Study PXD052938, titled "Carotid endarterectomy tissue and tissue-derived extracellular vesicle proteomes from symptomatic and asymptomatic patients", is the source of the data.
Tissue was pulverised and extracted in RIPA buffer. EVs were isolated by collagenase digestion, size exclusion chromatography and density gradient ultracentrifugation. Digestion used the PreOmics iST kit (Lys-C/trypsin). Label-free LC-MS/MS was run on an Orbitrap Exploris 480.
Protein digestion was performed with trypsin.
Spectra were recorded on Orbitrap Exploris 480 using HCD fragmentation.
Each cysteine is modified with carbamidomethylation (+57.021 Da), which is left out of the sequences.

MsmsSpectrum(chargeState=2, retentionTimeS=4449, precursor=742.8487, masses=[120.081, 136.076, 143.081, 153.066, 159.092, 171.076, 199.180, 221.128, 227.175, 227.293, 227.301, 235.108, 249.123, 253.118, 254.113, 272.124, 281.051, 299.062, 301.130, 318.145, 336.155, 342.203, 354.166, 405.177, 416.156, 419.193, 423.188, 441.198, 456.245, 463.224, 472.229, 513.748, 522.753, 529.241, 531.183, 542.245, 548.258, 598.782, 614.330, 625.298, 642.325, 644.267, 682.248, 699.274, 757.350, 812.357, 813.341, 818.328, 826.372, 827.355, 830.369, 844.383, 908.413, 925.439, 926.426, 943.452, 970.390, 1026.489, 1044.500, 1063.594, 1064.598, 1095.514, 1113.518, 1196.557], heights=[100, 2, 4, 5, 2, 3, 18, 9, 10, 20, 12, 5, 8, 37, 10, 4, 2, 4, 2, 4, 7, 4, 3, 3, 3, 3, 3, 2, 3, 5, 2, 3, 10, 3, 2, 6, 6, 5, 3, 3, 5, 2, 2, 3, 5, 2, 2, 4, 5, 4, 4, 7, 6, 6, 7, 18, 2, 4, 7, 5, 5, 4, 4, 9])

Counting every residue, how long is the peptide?
It has 13 residues.

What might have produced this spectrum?
LLDNWDSVTSTFS - secure, 99%

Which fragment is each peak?
120.081 imm(F)
159.092 imm(W)
199.180 a2
221.128 int(TF-CO)
227.175 b2
235.108 y2-H2O
249.123 int(TF)
253.118 y2
301.130 int(NW)
336.155 y3-H2O
342.203 b3
354.166 y3
416.156 int(DNW)
423.188 y4-H2O
441.198 y4
456.245 b4
529.241 int(LDNW)
531.183 int(DNWD)
542.245 y5
614.330 a5
625.298 b5-NH3
642.325 b5
757.350 b6
826.372 b7-H2O
827.355 b7-NH3
844.383 b7
925.439 b8-H2O
926.426 b8-NH3
943.452 b8
1026.489 b9-H2O
1044.500 b9
1113.518 b10-H2O

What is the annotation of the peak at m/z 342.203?
The signal at m/z 342.203 corresponds to b3, namely the first 3 residues (LLD), charge 1+.

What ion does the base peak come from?
The peak at m/z 120.081 comes from imm(F), that is, the immonium ion of phenylalanine.

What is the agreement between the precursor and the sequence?
Expected m/z 742.8488; deviation -0.2 ppm.

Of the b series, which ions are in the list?
b2, b3, b4, b5, b6, b7, b8 and b9.